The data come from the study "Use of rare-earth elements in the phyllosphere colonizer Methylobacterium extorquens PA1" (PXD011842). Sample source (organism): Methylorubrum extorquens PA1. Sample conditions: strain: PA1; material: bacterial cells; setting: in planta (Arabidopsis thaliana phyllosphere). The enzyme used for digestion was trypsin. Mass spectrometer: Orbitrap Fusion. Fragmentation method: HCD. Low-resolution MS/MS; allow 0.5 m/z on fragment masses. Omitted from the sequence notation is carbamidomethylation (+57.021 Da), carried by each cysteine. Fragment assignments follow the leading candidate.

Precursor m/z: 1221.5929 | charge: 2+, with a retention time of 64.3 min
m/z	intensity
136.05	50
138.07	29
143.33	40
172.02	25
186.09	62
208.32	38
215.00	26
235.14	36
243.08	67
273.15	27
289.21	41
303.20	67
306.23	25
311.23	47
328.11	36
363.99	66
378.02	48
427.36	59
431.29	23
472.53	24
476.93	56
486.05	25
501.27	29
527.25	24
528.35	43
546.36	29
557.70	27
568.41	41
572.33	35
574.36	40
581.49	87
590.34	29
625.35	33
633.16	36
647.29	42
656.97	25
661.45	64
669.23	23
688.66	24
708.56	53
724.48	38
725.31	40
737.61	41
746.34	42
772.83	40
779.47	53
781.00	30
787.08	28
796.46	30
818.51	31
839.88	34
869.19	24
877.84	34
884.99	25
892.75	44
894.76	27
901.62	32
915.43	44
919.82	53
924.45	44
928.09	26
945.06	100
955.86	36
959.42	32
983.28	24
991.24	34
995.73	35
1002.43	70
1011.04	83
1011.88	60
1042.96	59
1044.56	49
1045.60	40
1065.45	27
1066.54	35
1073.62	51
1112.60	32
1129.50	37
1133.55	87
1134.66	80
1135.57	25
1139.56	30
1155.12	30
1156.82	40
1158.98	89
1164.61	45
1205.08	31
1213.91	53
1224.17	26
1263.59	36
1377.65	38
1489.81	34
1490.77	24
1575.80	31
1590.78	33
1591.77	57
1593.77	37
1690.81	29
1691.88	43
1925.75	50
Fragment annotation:
303.20 → y2 +RK
818.51 → y7
1133.55 → y10 +GEE
688.66 → y12(2+) +NE
1489.81 → y13 +L
1590.78 → y14 +T
186.09 → b2 +GQ
243.08 → b3 +G
590.34 → b6 +IYA
1066.54 → b10
527.25 → y4-18
787.08 → y14-18(2+)
501.27 → b5-18
572.33 → b6-18
215.00 → a3
136.05 → Imm-Y
1490.77 → y13 iso1
Suggested sequence: GQGIYAYVTLNEGEEGTDELRK - highly likely, 90%
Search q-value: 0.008 | Protein match: Acetyl-coenzyme A synthetase (acsA, A9W5V0) | Protein's organism: Methylorubrum extorquens | Measured neutral mass: 2441.171 Da